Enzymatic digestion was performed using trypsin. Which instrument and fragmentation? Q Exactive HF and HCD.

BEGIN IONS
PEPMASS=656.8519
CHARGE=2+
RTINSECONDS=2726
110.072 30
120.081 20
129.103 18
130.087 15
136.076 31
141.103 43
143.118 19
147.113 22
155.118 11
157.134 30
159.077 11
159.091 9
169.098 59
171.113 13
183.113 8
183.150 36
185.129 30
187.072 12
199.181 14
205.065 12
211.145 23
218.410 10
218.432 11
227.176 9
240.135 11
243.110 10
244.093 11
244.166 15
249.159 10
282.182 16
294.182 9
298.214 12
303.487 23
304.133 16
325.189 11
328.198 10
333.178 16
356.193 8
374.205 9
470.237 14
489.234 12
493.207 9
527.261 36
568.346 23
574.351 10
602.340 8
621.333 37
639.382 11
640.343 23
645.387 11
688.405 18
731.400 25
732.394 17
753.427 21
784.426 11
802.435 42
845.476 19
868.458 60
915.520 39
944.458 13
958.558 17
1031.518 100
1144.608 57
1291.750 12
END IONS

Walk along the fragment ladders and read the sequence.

From precursor m/z 656.8519 and charge 2+, the neutral mass comes to 1311.689 Da.

y series, C-terminal residue first, counted from water plus a proton (19.018):
y1 147.113: +128.095 = K
y(n) 333.178: +186.065 = a mass that would fit W, or A + D, or E + G
y(n) 470.237: +137.059 = H
y(n) 527.261: +57.024 = G
y(n) 640.343: +113.082 = L/I
y(n) 753.427: +113.084 = L/I
y(n) 868.458: +115.031 = D
y(n) 1031.518: +163.060 = Y
y(n) 1144.608: +113.090 = L/I
Remaining mass between the last y ion and MH+: 168.09 = a mass that would fit A + P

b ions read from the N-terminal end; the starting point is a proton (1.007):
b2 169.098: +168.091 = a mass that would fit A + P
b3 282.182: +113.084 = L/I

Together the steps give {168.091}LYDLLGH{186.065}K, with each open stretch written as its mass. I and L are not distinguished.

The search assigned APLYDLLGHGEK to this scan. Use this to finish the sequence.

AP accounts for the 168.091 gap (calc. 168.090).
GE accounts for the 186.065 gap (calc. 186.064).
Total: 1311.682 Da calculated, 1311.689 Da from the precursor.

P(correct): 99%
Fragment matches:
1031.518: y9
868.458: y8
169.098: b2
1144.608: y10
141.103: a2
621.333: y11++
183.150: internal-PL-CO
527.261: y5
136.076: Imm-Y
110.072: Imm-H
640.343: y6
211.145: internal-PL
147.113: y1
753.427: y7
143.118: internal-LG-CO
129.103: y1-H2O
282.182: b3
333.178: y3
130.087: y1-NH3
470.237: y4
199.181: internal-LL-CO
171.113: internal-LG
489.234: internal-PLYD
187.072: internal-GE
159.077: internal-GE-CO
227.176: internal-LL